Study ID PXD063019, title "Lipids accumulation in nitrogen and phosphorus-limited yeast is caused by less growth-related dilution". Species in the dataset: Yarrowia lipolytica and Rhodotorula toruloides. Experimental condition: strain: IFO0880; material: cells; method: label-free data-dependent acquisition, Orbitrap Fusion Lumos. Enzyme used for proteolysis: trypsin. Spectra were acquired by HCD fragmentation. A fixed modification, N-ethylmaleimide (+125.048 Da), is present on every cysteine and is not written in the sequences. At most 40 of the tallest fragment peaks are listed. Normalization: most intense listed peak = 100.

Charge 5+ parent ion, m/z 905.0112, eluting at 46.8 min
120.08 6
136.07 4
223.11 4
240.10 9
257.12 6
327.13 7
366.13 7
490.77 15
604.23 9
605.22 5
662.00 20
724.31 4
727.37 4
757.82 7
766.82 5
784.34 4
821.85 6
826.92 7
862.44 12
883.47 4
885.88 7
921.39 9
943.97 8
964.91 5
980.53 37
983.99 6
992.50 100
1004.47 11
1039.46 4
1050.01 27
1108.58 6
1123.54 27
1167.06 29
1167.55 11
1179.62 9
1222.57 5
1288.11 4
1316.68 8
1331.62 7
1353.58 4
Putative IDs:
- QQSYDPFGTHDQQQQASNQSFDPYAAQHHAQPPQQQVQR (prob. 90%)
Mods: none | Chemical formula: C193H278N62O66 | Theoretical neutral mass: 4520.0303 Da | Intensity explained: 91% | Bond coverage: 17 of 38 | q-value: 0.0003 | Protein match: Protein transport protein sec16 (FGENESH: predicted gene_6.397, A0A0K3CCZ0) | Location: 390-428 | Protein's organism: Rhodotorula toruloides | Measured neutral mass: 4520.020 Da
Peak labels:
120.08	immonium F
136.07	immonium Y
240.10	b2-NH3
257.12	b2
327.13	b3-NH3
366.13	internal-SYD
490.77	y8^2
604.23	b5-H2O
605.22	b5-NH3
662.00	y17^3
727.37	y12^2
757.82	b13-H2O^2
766.82	b13^2
821.85	b14-H2O^2
826.92	y14^2
862.44	y15^2
883.47	y7
885.88	b15-H2O^2
921.39	b16-H2O^2
943.97	y16^2
964.91	b17-H2O^2
980.53	y8
983.99	y17-NH3^2
992.50	y17^2
1050.01	y18^2
1108.58	y9
1123.54	y19^2
1167.06	y20^2
1179.62	y10
1222.57	y21-NH3^2
1288.11	y22^2
1316.68	y11
1331.62	y23^2